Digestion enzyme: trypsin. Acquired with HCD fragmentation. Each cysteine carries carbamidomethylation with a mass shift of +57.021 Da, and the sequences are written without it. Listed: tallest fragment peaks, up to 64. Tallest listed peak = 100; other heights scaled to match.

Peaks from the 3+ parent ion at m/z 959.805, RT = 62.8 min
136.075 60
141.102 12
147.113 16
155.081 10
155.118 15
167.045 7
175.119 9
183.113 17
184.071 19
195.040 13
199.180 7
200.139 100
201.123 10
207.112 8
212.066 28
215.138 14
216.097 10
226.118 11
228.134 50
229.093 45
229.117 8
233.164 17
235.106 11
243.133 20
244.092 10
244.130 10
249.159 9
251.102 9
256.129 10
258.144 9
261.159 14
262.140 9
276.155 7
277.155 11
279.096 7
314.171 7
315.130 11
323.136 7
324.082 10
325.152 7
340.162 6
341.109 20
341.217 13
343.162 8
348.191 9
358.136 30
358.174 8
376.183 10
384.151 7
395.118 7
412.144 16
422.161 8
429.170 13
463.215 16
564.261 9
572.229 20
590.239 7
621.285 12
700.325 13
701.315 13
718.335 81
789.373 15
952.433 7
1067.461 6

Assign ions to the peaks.
ion	m/z
y(1)	147.113
y(2)	262.140
y(3)	376.183
y(4)	463.215
y(5)	564.261
y(6)	621.285
y(7)	718.335
y(8)	789.373
y(9)	952.433
y(10)	1067.461
b(2)	229.093
b(3)	358.136
b(4)	429.170
y(2)-H2O	244.130
y(3)-H2O	358.174
y(7)-H2O	700.325
y(7)-NH3	701.315
b(2)-NH3	212.066
b(3)-NH3	341.109
b(4)-NH3	412.144
internal PG	155.081
internal IN-CO	200.139
internal LD-CO	201.123
internal AY-CO	207.112
internal NE-CO	216.097
internal APG	226.118
internal IN	228.134
internal LD	229.117
internal LF-CO	233.164
internal AY	235.106
internal NE	244.092
internal YL-CO	249.159
internal DY-CO	251.102
internal PGT	256.129
internal LF	261.159
internal YL	277.155
internal DY	279.096
internal NEA	315.130
internal IND	343.162
internal AYL	348.191
internal PGTSND	572.229
imm Y	136.075

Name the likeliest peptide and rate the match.
NNEAYLFINDKYVLLDYAPGTSNDK, 99%

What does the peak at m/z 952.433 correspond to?
You are looking at y(9) at m/z 952.433, which corresponds to the last 9 residues (YAPGTSNDK), charge 1+.